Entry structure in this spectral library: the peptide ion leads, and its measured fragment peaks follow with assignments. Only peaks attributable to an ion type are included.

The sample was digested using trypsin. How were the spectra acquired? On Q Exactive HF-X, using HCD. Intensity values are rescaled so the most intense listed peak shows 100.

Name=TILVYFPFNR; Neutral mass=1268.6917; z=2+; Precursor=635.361
Mass,Rel. Int.,ion
120.08,30,immonium F
136.08,11,immonium Y
175.12,8,y1
185.17,22,internal LV-CO
187.15,100,a2
197.13,4,b2-H2O
199.18,4,internal IL-CO
213.16,14,internal LV
215.14,86,b2
217.14,4,internal FP-CO
227.18,4,internal IL
245.13,4,internal FP
263.14,3,internal VY
272.14,2,y2-NH3
310.22,2,b3-H2O
328.23,45,b3
376.23,4,internal LVY
399.30,3,a4
427.30,6,b4
516.26,8,y4-NH3
533.29,39,y4
680.36,34,y5
826.41,2,y6-NH3
843.43,84,y6
942.50,46,y7
1055.58,49,y8
Match probability: 0.99

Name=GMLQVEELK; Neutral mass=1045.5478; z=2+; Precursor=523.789
Mass,Rel. Int.,ion
101.07,16,immonium Q
104.05,21,immonium M
129.10,53,y1-H2O
130.09,21,y1-NH3
147.12,42,y1
161.08,92,a2
189.07,80,b2
260.20,42,y2
302.16,17,b3
309.18,30,y5++
358.16,14,internal VEE
364.21,11,y6-H2O++
371.23,10,y3-H2O
389.24,8,y3
421.24,16,y7-NH3++
429.75,16,y7++
500.28,12,y4-H2O
518.29,46,y4
617.36,100,y5
727.40,21,y6-H2O
728.39,46,y6-NH3
745.42,77,y6
858.50,70,y7
Match probability: 0.99

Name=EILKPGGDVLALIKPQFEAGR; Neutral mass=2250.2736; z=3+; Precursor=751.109
Mass,Rel. Int.,ion
120.08,18,immonium F
175.12,14,y1
215.14,27,a2
232.14,8,y2
243.14,39,b2
356.22,10,b3
402.71,10,y7++
466.76,9,y8++
547.32,8,b11++
632.71,13,y18+++
638.40,13,b6
745.10,13,prec-H2O+++
745.44,19,prec-NH3+++
804.41,72,y7
884.50,100,y17++
932.51,24,y8
948.56,14,y18++
1045.59,14,y9
1093.64,7,b11
1158.68,9,y10
1206.73,7,b12
1229.72,8,y11
Match probability: 0.99